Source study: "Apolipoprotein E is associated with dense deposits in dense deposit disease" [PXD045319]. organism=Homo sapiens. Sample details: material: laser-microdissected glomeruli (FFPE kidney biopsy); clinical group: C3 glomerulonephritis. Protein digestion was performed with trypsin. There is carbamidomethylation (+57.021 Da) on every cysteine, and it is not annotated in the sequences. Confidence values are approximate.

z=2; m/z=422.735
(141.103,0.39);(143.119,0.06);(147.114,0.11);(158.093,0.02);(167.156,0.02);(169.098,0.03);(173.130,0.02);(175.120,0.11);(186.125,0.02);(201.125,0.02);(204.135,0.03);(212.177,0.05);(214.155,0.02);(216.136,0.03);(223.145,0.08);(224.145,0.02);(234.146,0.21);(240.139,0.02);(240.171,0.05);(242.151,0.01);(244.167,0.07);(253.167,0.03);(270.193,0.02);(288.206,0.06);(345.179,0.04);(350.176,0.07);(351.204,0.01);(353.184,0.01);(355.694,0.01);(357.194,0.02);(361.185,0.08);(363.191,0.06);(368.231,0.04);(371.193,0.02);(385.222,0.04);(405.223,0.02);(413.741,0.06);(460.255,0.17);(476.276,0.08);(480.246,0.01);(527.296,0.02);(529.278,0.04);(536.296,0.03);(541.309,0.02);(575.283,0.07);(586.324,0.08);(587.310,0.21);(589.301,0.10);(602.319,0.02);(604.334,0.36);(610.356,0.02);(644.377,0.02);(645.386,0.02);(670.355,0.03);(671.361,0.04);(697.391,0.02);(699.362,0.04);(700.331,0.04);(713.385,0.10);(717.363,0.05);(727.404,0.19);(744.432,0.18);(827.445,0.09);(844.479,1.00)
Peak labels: none
Top candidate: unknown